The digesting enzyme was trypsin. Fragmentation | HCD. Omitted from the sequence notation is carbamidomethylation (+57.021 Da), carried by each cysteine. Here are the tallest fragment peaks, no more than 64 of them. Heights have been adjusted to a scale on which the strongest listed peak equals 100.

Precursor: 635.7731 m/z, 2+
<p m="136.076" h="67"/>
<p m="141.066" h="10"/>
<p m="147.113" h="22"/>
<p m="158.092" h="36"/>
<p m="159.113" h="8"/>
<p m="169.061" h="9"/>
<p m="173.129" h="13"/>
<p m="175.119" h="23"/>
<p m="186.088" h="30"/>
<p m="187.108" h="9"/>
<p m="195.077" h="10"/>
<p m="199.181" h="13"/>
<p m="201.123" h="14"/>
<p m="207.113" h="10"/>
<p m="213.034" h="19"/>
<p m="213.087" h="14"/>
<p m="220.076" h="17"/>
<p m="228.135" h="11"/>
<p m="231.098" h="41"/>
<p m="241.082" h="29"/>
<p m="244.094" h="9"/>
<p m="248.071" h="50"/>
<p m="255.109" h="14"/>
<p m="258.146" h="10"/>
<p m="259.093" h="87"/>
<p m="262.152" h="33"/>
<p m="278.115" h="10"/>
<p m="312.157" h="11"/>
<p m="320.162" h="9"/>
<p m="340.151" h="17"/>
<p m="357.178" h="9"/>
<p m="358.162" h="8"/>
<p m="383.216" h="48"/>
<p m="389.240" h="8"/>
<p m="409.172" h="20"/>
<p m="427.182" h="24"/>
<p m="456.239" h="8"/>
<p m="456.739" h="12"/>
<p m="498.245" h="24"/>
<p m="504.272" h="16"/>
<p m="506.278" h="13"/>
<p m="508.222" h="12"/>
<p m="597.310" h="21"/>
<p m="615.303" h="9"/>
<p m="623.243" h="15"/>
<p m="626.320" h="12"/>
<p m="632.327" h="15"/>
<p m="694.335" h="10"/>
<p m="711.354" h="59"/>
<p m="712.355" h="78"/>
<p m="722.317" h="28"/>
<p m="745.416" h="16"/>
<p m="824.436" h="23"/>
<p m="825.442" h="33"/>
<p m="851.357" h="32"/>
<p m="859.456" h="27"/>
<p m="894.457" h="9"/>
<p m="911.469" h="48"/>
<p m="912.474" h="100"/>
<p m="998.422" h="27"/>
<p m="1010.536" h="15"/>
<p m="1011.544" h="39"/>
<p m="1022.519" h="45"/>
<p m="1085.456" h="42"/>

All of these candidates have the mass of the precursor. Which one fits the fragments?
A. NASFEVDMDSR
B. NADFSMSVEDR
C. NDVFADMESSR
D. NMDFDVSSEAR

A; NASFEVDMDSR. The matched b and y ions number 9 for A, 3 for B, 2 for C and 1 for D.

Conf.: firm
Peaks accounted for: 1085.456 is y9+, 158.092 is a2+, 262.152 is y2+, 851.357 is y7+, 186.088 is b2+, 722.317 is y6+, 998.422 is y8+, 175.119 is y1+, 623.243 is y5+, 255.109 is b3-H2O+, 508.222 is y4+, 169.061 is b2-NH3+
Apparently also in the isolation window: SCYNIQDLEK [z=2] - 147.113 is y1+, 248.071 is b2+, 389.240 is y3+, 632.327 is y5+, 859.456 is y7+, 1022.519 is y8+